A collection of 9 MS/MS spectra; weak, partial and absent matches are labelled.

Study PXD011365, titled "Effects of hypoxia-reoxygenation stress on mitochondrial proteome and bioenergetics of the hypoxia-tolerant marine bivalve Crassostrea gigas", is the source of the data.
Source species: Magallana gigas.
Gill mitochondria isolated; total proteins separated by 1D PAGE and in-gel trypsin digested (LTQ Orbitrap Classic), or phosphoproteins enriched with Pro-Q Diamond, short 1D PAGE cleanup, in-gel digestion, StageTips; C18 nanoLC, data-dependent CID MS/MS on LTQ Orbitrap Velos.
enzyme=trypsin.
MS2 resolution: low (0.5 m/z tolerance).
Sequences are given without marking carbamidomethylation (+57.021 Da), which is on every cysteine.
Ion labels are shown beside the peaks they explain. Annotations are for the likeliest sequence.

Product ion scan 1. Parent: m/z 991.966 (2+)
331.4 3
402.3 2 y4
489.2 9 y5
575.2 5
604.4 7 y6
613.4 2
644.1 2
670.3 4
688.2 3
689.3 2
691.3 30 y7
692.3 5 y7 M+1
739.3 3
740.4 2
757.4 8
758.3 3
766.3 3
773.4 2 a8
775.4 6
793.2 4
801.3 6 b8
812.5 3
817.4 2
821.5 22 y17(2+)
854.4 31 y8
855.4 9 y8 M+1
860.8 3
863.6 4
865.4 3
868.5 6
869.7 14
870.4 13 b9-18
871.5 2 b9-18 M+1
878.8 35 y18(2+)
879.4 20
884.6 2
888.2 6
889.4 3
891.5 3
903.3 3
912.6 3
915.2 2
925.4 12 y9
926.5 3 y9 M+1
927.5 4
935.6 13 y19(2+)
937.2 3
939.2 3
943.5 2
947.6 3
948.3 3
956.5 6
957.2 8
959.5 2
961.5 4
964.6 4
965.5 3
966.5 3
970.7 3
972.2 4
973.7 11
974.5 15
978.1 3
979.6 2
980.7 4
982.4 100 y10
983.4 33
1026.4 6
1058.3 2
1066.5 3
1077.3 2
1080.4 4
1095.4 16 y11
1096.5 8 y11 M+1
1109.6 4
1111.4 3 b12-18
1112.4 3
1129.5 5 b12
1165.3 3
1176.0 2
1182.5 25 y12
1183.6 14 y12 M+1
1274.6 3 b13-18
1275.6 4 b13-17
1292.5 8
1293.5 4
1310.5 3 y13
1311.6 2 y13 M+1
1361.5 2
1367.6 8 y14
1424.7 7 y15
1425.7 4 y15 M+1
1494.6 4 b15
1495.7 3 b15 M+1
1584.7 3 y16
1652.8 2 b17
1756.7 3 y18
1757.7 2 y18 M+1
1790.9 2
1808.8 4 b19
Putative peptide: ILN[Deamidated]GCGGQSIGAYSDSAGVR
Estimated confidence: 0.99
Mods: deamidation on N3 | Molecular formula: C81H131N25O31S | Matched intensity: 59% | Stretches of unproven order: G18-V19

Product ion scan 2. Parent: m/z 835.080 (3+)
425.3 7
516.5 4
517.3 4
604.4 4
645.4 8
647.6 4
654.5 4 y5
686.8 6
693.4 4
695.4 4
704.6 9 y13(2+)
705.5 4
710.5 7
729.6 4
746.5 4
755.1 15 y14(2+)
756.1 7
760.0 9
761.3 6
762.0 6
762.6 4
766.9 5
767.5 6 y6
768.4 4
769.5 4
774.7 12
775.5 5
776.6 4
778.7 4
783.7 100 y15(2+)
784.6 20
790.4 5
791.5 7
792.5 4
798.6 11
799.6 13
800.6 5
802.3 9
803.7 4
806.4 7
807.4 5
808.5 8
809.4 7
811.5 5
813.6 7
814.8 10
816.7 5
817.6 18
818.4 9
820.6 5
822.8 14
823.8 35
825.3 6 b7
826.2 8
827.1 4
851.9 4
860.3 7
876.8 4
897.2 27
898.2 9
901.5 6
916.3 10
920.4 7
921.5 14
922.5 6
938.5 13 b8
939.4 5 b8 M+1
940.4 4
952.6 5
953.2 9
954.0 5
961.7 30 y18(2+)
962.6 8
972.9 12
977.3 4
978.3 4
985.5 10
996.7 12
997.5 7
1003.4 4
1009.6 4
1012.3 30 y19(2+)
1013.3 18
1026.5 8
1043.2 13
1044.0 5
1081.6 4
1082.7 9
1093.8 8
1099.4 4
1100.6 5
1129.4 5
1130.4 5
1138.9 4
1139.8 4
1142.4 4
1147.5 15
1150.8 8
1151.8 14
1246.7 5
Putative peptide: MADYTQN[Deamidated]IGTNSPSAALLHTLQR
Estimated confidence: 0.45
Alternative assignments: MADYTQ[Deamidated]NIGTNSPSAALLHTLQR (0.30); MADYTQNIGTNSPSAALLHTLQ[Deamidated]R (0.20)
Same sequence; the site is what is uncertain.

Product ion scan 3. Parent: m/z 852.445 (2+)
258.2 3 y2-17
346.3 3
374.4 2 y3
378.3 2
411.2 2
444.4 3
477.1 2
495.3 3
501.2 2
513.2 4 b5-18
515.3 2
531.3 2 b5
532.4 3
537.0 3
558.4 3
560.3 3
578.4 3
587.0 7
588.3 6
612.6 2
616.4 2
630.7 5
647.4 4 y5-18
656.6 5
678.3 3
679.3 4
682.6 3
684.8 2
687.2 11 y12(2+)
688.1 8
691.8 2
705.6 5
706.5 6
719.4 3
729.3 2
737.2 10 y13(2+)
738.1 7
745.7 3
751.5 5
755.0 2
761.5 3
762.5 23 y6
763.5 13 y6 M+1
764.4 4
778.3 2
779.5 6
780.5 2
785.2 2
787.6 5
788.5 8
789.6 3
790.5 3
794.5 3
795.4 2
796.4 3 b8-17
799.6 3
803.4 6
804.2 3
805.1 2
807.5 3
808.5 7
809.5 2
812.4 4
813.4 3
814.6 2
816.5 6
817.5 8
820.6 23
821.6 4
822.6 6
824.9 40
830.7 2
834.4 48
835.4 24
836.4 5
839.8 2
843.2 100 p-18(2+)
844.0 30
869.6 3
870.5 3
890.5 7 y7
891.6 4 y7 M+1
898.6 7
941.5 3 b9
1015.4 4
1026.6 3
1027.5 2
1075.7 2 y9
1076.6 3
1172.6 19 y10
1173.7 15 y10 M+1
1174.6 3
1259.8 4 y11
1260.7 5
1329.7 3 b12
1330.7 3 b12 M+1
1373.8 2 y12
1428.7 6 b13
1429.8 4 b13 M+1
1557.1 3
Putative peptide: ETVNSPGQKPQYVQK at M+1
Estimated confidence: 0.99
Mods: none | Molecular formula: C74H119N21O25 | Matched intensity: 37% | Stretches of unproven order: E1-T2, G7-Q8, P10-Y12, Q14-K15

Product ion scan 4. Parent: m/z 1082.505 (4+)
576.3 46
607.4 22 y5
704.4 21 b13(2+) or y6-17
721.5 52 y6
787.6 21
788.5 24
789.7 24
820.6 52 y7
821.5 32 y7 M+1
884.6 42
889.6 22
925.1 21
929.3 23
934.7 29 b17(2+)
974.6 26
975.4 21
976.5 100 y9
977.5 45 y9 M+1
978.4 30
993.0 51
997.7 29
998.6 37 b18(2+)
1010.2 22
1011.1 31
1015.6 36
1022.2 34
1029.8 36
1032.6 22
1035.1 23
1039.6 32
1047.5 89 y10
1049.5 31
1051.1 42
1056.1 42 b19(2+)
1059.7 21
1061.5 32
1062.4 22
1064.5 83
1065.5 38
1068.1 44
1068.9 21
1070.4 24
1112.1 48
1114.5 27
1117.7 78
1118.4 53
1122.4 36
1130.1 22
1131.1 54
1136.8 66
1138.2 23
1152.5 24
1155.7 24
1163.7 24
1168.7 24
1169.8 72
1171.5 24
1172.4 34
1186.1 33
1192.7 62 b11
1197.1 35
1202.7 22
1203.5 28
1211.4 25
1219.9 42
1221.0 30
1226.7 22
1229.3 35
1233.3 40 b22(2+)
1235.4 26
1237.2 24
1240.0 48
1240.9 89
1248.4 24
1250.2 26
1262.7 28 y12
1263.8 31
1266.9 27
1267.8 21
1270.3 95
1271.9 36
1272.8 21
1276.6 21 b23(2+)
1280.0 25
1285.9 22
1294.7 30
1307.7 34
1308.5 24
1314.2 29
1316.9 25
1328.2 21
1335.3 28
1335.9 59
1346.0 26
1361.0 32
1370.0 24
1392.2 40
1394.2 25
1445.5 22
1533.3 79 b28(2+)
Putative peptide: HTHDN[Deamidated]IDTAADNTM[Oxidation]DVVQDLLQSLEEAASQAGVVNSMIEK
Estimated confidence: 0.40
Alternative assignments: HTHDNIDTAADN[Deamidated]TM[Oxidation]DVVQDLLQSLEEAASQAGVVNSMIEK (0.25); HTHDNIDTAADNTM[Oxidation]DVVQ[Deamidated]DLLQSLEEAASQAGVVNSMIEK (0.10); HTHDNIDTAADNTM[Oxidation]DVVQDLLQ[Deamidated]SLEEAASQAGVVNSMIEK (0.10)
Same sequence; the site is what is uncertain.

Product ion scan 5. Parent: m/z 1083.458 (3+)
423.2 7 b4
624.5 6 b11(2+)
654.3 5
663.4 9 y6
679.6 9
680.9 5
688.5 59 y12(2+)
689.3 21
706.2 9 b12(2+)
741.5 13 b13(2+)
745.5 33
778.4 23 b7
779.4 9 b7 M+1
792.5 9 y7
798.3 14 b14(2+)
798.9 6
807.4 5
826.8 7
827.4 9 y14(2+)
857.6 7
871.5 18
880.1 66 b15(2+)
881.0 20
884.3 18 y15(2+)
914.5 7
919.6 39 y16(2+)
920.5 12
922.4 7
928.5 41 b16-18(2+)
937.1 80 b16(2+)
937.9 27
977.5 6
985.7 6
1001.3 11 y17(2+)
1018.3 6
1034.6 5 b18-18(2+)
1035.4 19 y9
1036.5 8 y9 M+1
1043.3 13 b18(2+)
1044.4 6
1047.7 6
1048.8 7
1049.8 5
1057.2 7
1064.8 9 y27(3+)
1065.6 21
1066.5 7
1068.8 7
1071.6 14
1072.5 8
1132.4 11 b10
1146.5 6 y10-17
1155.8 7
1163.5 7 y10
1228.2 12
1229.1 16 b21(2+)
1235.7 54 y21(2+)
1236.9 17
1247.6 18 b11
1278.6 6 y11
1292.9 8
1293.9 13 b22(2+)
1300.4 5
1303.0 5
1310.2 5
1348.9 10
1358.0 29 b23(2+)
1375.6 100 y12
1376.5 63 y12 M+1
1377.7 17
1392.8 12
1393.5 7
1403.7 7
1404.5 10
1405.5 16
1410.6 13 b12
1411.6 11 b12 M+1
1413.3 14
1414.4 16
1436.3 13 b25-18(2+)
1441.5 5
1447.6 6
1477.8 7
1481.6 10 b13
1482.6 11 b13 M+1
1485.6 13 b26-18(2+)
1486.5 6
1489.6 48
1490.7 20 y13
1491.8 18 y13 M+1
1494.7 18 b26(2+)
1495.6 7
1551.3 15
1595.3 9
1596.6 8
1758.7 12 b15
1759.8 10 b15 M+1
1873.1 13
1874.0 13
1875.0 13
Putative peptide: GHVEPEEPQEDYANYN[Deamidated]PDQNEEESSVNK
Estimated confidence: 0.50
Alternative assignments: GHVEPEEPQEDYAN[Deamidated]YNPDQNEEESSVNK (0.25); GHVEPEEPQEDYANYNPDQNEEESSVNK at M+1 (0.20)

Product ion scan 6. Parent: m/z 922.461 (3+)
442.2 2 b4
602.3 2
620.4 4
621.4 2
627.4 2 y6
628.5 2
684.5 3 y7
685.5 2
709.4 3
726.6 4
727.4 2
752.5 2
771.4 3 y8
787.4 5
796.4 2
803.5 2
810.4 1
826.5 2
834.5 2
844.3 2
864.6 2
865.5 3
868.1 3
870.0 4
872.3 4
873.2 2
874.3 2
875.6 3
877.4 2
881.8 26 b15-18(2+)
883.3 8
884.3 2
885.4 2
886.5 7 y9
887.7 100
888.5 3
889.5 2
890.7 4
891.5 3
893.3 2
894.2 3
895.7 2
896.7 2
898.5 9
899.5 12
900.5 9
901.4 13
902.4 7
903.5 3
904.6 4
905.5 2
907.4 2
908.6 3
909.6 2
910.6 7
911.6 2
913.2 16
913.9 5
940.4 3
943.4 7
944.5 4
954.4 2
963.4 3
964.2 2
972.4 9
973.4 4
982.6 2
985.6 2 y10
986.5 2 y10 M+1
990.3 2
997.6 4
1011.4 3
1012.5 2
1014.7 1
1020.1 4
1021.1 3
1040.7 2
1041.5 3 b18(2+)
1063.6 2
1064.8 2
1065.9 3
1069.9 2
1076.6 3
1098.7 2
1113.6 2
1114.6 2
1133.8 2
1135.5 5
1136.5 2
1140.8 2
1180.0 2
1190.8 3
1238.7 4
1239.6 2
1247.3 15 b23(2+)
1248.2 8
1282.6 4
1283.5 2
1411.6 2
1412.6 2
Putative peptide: AQEIAQQN[Deamidated]HLPCIYLVDSGGANLPR
Estimated confidence: 0.40
Alternative assignments: AQEIAQQ[Deamidated]NHLPCIYLVDSGGANLPR (0.20); AQEIAQ[Deamidated]QNHLPCIYLVDSGGANLPR (0.20)
Same sequence; the site is what is uncertain.

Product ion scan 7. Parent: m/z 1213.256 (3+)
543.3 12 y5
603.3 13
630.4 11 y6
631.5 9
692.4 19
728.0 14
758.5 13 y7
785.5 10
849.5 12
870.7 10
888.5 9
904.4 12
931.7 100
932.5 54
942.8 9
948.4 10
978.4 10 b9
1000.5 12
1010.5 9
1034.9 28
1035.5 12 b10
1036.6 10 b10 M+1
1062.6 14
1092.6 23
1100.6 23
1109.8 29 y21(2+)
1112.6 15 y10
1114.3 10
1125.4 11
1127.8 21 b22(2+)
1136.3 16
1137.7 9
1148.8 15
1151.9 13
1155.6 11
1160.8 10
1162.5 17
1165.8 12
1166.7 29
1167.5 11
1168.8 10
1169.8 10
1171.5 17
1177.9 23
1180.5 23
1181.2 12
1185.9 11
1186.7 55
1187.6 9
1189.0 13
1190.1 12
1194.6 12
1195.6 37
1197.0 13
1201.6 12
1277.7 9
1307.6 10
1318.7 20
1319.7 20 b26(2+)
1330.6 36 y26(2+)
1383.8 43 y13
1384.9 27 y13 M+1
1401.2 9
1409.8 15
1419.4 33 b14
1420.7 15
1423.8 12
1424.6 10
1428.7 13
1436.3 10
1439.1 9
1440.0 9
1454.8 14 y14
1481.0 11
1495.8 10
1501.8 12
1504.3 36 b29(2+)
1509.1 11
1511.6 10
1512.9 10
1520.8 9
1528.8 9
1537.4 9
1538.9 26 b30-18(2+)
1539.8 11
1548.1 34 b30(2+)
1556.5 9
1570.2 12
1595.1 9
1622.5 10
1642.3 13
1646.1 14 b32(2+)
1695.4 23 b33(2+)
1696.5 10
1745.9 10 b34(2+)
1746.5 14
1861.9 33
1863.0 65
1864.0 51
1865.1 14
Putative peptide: LFELDSDSAGGDVLSSSQMQDAPSSLQLQSPVVTK at M+1
Estimated confidence: 0.70
Alternative assignments: LFELDSDSAGGDVLSSSQ[Deamidated]MQDAPSSLQLQSPVVTK (0.10)

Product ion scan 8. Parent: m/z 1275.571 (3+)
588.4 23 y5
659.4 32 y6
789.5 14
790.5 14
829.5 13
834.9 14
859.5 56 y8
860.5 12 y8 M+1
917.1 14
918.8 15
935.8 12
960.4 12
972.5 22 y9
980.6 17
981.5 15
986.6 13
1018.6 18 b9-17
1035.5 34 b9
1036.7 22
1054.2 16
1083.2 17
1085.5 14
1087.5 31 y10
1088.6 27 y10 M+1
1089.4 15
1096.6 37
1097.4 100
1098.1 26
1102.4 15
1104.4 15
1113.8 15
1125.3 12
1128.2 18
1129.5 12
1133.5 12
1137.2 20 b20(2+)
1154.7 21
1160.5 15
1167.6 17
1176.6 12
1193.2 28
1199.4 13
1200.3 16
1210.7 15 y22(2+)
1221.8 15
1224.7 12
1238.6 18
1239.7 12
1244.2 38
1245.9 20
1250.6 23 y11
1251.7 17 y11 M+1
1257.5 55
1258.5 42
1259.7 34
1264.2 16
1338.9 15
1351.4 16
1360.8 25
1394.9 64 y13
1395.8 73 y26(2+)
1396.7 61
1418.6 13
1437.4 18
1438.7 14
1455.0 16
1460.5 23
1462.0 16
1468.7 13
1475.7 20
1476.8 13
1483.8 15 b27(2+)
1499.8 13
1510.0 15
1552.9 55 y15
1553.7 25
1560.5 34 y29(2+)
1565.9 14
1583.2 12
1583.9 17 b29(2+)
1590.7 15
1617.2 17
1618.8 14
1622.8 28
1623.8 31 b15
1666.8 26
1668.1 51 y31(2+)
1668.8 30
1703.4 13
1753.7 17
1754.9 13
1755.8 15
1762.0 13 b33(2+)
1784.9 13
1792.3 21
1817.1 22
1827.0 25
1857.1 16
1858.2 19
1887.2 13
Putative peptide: VEVYSQSNKPGSQ[Deamidated]AFCWTSDGTGSYDIAEAEGVQR
Estimated confidence: 0.30
Alternative assignments: VEVYSQSN[Deamidated]KPGSQAFCWTSDGTGSYDIAEAEGVQR (0.20); VEVYSQSNKPGSQAFCWTSDGTGSYDIAEAEGVQ[Deamidated]R (0.15); VEVYSQ[Deamidated]SNKPGSQAFCWTSDGTGSYDIAEAEGVQR (0.05)
Same sequence; the site is what is uncertain.

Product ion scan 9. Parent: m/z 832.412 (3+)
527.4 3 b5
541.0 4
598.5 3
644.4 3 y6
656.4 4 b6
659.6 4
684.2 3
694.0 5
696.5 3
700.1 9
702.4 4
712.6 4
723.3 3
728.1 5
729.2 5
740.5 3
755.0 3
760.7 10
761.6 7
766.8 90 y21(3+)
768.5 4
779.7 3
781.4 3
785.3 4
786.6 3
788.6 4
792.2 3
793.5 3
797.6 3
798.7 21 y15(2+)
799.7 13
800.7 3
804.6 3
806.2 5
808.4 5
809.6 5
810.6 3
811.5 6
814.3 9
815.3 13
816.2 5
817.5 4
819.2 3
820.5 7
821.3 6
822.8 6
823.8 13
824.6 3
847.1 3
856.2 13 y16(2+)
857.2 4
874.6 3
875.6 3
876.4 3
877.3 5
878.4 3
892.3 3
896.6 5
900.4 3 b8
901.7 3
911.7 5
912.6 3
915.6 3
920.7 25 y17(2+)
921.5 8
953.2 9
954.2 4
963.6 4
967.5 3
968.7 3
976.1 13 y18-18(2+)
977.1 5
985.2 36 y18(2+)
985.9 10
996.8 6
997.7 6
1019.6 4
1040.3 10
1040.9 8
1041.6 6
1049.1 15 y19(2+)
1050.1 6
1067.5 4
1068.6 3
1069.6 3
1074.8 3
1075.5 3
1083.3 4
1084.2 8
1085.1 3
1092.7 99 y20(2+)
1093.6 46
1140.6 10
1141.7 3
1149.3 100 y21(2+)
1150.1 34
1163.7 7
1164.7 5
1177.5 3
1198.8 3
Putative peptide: VVISQEEN[Deamidated]GDDIDHDALLAEAIK
Estimated confidence: 0.95
Mods: deamidation on N8 | Molecular formula: C106H171N27O42 | Matched intensity: 46% | Stretches of unproven order: G9-L17, L18-K23